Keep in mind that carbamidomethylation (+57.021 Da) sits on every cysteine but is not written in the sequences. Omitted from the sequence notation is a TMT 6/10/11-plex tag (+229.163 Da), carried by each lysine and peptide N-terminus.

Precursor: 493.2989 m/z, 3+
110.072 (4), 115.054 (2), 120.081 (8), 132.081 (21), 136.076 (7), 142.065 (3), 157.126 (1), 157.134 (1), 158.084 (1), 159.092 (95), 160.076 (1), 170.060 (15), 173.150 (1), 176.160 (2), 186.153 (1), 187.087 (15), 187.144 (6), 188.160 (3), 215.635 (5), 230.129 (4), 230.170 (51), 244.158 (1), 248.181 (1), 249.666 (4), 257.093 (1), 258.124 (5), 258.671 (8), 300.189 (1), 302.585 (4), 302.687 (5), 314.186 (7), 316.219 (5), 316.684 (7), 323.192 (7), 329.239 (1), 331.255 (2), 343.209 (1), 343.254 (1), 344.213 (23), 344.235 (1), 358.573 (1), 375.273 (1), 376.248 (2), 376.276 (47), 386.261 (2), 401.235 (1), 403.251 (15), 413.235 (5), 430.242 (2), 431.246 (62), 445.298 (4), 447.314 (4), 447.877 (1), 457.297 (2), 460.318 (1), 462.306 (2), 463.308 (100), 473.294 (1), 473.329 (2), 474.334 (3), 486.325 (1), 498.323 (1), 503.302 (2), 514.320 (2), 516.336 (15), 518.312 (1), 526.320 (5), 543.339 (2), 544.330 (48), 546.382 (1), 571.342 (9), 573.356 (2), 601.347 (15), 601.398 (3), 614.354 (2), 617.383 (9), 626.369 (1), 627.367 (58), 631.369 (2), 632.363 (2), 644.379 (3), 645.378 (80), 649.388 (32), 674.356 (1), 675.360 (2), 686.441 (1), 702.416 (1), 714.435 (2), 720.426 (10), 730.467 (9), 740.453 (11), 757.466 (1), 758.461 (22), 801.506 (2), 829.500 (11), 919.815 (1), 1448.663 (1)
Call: NSITLAWSK
Confidence: 0.99
Mass error: +2.9 ppm
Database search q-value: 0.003
Taxon: Mus musculus
Peak annotations: y1 = 376.276, y2 = 463.308, y3 = 649.388, y4 = 720.426, b1 = 344.213, b2 = 431.246, b3 = 544.330, b4 = 645.378, b5 = 758.461, b6 = 829.500, y2-18 = 445.298, y3-17 = 632.363, y3-17(2+) = 316.684, y4-18 = 702.416, b2-18 = 413.235, b3-18 = 526.320, b4-18 = 627.367, b5-18 = 740.453, a1 = 316.219, a2 = 403.251, a3 = 516.336, a4 = 617.383, a5 = 730.467, a6 = 801.506, int. AW-28 = 230.129, int. AW = 258.124, Imm-W = 159.092, tag ion = 230.170

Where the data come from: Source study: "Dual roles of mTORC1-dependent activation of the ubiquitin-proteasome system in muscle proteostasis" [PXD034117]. The sample under study is from Mus musculus. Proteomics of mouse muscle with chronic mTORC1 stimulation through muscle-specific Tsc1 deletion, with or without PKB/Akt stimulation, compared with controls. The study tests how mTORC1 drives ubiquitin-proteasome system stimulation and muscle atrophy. The sample: material: skeletal muscle. For digestion, trypsin was used. Instrument = Q Exactive HF.